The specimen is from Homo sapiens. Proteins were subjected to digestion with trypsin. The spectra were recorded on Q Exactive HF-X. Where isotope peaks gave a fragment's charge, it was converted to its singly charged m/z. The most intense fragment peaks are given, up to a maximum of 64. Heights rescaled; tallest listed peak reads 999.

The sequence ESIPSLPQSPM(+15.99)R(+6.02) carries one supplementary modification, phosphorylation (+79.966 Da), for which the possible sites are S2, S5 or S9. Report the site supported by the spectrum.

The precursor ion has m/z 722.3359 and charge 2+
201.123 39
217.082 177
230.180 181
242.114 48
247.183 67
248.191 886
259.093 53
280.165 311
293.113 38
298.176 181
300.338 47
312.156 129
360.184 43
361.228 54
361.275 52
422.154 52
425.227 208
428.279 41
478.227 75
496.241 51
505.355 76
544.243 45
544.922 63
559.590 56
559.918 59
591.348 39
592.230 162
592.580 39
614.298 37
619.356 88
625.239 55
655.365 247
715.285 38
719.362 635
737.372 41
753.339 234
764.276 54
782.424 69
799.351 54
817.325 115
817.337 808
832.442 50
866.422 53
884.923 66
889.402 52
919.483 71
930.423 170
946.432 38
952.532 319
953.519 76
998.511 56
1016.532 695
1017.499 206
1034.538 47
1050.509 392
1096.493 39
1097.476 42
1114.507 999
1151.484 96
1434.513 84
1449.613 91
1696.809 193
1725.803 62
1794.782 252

y4 at 592.230, y6 at 817.337 and y7 at 930.423: consistent with S9, not with S5. Modification at S9 explains b2 at 217.082, y6 at 817.337 and y9 at 1114.507; modification at S2 does not. The modification sits at S9, so the peptide is ESIPSLPQS(+79.97)PM(+15.99)R(+6.02).

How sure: firm
What each peak is: 425.227 is y3; 592.230 is y4; 817.337 is y6; 930.423 is y7; 1114.507 is y9; 614.298 is y10++; 217.082 is b2; 361.228 is y3-CH4SO; 719.362 is y6-H3PO4; 753.339 is y6-CH4SO; 360.184 is y6-H3PO4++; 832.442 is y7-H3PO4; 866.422 is y7-CH4SO; 919.483 is y8-H3PO4; 1016.532 is y9-H3PO4; 1050.509 is y9-CH4SO; 1096.493 is y9-H2O; 1097.476 is y9-NH3; 312.156 is b3-H2O; 496.241 is b5-H2O; 201.123 is int SI; 280.165 is int SIP-H2O; 298.176 is int SIP